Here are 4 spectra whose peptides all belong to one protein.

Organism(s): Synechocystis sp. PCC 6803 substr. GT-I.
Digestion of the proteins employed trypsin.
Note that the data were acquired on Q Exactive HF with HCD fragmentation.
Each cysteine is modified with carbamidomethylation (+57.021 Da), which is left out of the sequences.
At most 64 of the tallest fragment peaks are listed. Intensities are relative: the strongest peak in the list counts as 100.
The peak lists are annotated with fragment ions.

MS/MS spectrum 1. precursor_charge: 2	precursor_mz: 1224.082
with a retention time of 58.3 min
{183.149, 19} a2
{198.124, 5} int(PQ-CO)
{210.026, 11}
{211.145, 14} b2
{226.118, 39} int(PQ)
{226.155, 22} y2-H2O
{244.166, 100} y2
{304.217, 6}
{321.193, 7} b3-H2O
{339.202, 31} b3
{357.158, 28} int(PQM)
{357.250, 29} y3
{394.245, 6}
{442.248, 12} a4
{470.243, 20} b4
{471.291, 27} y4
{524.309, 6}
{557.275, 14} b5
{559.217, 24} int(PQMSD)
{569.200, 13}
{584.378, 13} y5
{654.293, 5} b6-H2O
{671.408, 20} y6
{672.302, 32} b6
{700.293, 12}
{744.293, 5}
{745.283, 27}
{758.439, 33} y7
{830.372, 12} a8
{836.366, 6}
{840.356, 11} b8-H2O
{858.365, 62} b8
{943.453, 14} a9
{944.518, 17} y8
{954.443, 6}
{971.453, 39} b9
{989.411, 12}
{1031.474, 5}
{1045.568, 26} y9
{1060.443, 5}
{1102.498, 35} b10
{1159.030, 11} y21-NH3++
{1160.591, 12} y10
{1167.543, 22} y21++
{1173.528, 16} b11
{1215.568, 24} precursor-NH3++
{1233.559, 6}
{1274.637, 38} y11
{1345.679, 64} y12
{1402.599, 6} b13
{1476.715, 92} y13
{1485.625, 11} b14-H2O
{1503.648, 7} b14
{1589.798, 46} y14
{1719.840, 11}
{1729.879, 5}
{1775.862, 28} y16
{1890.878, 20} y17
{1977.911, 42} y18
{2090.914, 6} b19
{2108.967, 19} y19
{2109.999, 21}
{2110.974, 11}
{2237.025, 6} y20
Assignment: LPQMSDGEIMANDTWSSLNLPK - high, 99%

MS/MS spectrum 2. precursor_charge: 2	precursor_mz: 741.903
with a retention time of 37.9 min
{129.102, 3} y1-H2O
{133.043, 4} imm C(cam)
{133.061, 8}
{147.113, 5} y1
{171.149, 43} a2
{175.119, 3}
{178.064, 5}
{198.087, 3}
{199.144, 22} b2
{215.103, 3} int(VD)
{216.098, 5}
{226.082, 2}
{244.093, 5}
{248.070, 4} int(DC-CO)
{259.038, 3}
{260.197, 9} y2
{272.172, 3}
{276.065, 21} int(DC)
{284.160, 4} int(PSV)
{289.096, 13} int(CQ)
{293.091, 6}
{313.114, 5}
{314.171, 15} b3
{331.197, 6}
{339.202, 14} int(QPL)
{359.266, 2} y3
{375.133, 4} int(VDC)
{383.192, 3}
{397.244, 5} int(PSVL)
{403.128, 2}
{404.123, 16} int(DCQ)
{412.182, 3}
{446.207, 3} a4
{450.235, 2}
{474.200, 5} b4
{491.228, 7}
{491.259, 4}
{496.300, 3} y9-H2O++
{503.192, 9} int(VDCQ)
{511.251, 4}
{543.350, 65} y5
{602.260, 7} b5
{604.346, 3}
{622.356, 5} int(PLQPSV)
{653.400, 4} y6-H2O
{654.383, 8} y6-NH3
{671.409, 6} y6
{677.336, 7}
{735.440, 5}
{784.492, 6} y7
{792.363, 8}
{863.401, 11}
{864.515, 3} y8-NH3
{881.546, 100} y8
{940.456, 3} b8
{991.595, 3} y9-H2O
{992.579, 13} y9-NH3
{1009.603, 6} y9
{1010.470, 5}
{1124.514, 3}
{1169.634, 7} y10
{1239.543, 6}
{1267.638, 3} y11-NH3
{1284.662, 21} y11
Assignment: VVDCQPLQPSVLK - high, 99%

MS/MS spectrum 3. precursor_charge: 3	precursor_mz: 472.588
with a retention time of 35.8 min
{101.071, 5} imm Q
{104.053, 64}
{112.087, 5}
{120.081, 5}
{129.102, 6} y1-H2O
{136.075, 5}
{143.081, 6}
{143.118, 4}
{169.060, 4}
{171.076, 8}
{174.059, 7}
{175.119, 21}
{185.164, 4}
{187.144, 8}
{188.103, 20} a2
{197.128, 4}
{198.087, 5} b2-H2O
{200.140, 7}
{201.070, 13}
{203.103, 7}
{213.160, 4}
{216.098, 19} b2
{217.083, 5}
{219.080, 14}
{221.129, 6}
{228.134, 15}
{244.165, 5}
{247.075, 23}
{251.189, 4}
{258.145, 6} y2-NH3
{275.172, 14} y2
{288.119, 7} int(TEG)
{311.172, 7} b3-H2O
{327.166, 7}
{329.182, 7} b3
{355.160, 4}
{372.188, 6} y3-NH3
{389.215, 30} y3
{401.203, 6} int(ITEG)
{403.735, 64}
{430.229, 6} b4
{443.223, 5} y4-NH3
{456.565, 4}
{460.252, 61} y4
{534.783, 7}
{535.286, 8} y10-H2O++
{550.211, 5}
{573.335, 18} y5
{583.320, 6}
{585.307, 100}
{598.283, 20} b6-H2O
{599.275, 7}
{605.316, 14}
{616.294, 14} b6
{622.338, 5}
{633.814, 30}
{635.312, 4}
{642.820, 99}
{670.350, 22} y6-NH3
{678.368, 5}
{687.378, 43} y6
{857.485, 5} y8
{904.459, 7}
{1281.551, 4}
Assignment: NTITEGINLANQK - high, 99%

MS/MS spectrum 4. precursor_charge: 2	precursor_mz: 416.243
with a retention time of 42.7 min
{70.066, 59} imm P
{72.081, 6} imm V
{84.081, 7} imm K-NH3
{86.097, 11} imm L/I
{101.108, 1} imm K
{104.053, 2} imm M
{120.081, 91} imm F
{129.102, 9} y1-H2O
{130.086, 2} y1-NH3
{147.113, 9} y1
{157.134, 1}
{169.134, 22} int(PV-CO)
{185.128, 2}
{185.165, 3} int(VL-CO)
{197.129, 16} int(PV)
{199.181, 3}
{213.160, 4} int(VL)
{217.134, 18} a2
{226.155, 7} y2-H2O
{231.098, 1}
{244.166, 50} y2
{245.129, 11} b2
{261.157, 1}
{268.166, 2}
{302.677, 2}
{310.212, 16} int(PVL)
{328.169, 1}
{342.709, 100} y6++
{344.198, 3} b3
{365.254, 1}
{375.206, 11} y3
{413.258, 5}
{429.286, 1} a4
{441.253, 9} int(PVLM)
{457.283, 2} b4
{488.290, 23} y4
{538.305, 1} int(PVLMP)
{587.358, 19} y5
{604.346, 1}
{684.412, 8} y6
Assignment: FPVLMPK - high, 99%

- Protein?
  Sll1033 protein (sll1033, P72756).

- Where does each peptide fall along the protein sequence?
  VVDCQPLQPSVLK (121-133), LPQMSDGEIMANDTWSSLNLPK (146-167), FPVLMPK (175-181), NTITEGINLANQK (479-491).

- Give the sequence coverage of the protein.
  8% (55 of 668 residues).